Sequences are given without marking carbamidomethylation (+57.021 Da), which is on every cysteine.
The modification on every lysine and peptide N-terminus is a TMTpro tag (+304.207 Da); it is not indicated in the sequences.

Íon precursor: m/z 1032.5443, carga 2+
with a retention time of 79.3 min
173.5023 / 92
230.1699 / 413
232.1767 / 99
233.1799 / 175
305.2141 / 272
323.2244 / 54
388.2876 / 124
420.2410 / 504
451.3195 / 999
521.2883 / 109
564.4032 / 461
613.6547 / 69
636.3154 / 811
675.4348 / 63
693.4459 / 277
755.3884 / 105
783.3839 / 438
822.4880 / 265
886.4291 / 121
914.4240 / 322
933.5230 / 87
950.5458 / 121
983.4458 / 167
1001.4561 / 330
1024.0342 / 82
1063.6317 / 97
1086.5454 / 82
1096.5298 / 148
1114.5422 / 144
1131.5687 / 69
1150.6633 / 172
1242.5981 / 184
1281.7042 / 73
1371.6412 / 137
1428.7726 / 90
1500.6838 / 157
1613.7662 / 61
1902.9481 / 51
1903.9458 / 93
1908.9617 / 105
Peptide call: DTDFMSLQEELK
Estimated probability: 99%
Next best: n/a
Precursor mass error: -0.1 ppm
Explained intensity: 84%
Backbone bonds with an ion: 11 of 11
From protein: Sarcolemmal membrane-associated protein (Slmap, P0C219)
Residues: 627-638
Species: Rattus norvegicus
Precursor neutral mass: 2063.074 Da
Assignments: {"305.2141": "tag ion", "420.2410": "b1", "451.3195": "y1", "521.2883": "b2", "564.4032": "y2", "636.3154": "b3", "675.4348": "y3-H2O", "693.4459": "y3", "755.3884": "a4", "783.3839": "b4", "822.4880": "y4", "886.4291": "a5", "914.4240": "b5", "933.5230": "y5-NH3", "950.5458": "y5", "983.4458": "b6-H2O", "1001.4561": "b6", "1024.0342": "prec-NH3++", "1063.6317": "y6", "1086.5454": "a7", "1096.5298": "b7-H2O", "1114.5422": "b7", "1150.6633": "y7", "1242.5981": "b8", "1281.7042": "y8", "1371.6412": "b9", "1428.7726": "y9", "1500.6838": "b10", "1613.7662": "b11"}

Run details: The sample comes from Rattus norvegicus. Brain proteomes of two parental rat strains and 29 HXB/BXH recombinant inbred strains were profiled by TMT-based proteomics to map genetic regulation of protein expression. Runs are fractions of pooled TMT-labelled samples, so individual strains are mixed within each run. The sample: material: whole brain. Proteolysis: trypsin. Acquisition details: instrument Orbitrap Fusion, fragmentation HCD.